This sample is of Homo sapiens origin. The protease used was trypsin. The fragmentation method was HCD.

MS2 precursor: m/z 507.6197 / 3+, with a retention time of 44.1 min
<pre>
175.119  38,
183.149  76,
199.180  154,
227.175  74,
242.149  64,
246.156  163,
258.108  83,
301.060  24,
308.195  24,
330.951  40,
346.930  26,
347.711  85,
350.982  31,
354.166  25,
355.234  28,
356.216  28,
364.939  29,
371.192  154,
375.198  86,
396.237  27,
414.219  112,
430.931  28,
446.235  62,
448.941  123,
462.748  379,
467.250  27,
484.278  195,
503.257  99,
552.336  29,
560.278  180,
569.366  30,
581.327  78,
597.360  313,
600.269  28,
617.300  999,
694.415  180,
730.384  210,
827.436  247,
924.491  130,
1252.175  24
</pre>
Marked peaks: 175.119 y1; 199.180 a2; 227.175 b2; 242.149 int(LQ); 246.156 y2; 258.108 int(QE); 308.195 int(LPP); 355.234 b3; 371.192 int(LQE); 375.198 y3; 414.219 y9(2+); 446.235 y4; 462.748 y10(2+); 467.250 b4-NH3; 484.278 b4; 503.257 y5; 560.278 y6; 569.366 a5; 597.360 b5; 600.269 y7-NH3; 617.300 y7; 694.415 b6; 730.384 y8; 827.436 y9; 924.491 y10
Plausible peptides:
  ILQELPPLGGGAEAR (99%)
Mods: none; Calculated monoisotopic mass: 1519.8358 Da; Precursor mass error: +0.9 ppm; Matched intensity: 86%; Bond coverage: 13 of 14; Protein: LanC-like protein 3 (LANCL3, Q6ZV70); Position in protein: 38-52; Residues the ladder does not order: none